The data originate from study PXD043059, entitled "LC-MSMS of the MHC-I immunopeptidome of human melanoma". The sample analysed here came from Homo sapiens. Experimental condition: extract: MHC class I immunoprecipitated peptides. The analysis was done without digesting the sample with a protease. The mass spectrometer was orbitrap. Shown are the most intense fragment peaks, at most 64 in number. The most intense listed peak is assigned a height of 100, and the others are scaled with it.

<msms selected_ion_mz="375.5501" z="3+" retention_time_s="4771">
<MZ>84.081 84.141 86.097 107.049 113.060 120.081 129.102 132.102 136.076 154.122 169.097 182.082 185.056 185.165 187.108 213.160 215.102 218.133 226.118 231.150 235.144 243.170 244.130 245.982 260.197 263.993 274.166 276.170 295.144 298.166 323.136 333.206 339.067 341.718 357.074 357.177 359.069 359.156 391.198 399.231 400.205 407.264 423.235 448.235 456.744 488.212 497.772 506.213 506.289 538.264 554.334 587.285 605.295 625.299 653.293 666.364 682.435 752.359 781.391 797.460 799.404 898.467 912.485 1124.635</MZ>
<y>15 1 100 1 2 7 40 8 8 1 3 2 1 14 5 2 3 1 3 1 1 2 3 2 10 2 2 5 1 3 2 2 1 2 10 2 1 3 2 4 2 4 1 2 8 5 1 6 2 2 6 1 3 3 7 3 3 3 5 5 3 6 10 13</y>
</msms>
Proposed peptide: IVDDKFFKL [0.99]
PTMs: none
Precursor error: +0.6 ppm
Matched intensity: 63%
Bond coverage: 7 of 8
Taxon: Homo sapiens
Order taken from the database: I1-V2
Fragment ions:
mz,ion
84.08,K-NH3 immonium
86.10,L/I immonium
120.08,F immonium
132.10,y1+
185.17,a2+
187.11,internal VD-CO
213.16,b2+
215.10,internal VD
243.17,y2-NH3+
244.13,internal DK
260.20,y2+
276.17,internal KF
295.14,internal FF
333.21,y5-NH3++
341.72,y5++
359.16,internal DDK
391.20,internal DKF
399.23,y6++
407.26,y3+
448.24,y7-NH3++
456.74,y7++
497.77,y8-NH3++
538.26,internal DKFF
554.33,y4+
682.44,y5+
797.46,y6+
912.49,y7+
1124.64,parent+